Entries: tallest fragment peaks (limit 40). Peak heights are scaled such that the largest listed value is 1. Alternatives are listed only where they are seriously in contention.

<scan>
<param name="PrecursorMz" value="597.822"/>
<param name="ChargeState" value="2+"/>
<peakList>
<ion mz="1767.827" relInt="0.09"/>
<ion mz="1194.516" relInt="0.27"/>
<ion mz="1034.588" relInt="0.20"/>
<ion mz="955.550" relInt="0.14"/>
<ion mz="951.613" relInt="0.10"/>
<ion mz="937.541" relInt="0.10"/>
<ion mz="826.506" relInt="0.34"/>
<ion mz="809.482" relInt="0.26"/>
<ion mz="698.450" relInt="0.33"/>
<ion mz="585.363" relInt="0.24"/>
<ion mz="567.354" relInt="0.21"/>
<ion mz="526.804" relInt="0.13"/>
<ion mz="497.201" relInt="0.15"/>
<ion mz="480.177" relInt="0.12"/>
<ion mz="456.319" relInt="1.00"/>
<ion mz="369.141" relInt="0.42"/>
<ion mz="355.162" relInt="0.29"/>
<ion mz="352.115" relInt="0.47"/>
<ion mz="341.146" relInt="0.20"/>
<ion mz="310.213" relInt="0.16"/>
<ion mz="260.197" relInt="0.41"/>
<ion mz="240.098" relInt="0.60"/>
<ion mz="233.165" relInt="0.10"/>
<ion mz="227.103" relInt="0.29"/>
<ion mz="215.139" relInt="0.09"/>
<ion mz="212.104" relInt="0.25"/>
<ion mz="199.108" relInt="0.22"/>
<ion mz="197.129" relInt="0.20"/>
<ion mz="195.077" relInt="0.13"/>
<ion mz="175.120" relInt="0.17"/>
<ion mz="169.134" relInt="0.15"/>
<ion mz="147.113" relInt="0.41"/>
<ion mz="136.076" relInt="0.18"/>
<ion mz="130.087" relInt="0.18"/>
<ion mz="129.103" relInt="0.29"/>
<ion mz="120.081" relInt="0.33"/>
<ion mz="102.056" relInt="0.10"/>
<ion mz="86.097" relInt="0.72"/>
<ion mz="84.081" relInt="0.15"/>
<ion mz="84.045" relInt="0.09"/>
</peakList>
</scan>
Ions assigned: {"imm(E-H2O)": 84.045, "imm(K-NH3)": 84.081, "imm(L/I)": 86.097, "imm(E)": 102.056, "y1-H2O+": 129.103, "y1-NH3+": 130.087, "y1+": 147.113, "internal PV-CO": 169.134, "internal PV": 197.129, "internal PE-CO": 199.108, "a2+": 212.104, "internal PE": 227.103, "b2+": 240.098, "y2+": 260.197, "internal PVL": 310.213, "a3+": 341.146, "b3-NH3+": 352.115, "internal PEQ": 355.162, "b3+": 369.141, "y4+": 456.319, "b4-NH3+": 480.177, "b4+": 497.201, "y9++": 526.804, "y5-H2O+": 567.354, "y5+": 585.363, "y6+": 698.450, "y7-NH3+": 809.482, "y7+": 826.506, "y8-H2O+": 937.541, "y8+": 955.550, "y9-H2O+": 1034.588}
Putative peptide: [Formyl]-NPEQLEPVLK - good, 85%
Theoretical neutral mass: 1193.6292 Da
Share of listed intensity explained: 86%
Bonds covered: 8 of 9
Protein's organism: Sordaria macrospora

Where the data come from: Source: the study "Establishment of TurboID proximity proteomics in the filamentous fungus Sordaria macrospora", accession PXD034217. Organism: Sordaria macrospora. Sample conditions: material: mycelium; medium: Sordaria Westergaard's medium with 50 nM biotin and 40 mg/L arginine; time: 4 days growth; treatment: biotin boost 10 µM, 30 min; extract: biotin affinity purification (Strep-Tactin). The proteins were cleaved with trypsin. Acquired on Q Exactive HF. The software merged each recognised isotope cluster into one peak at charge 1.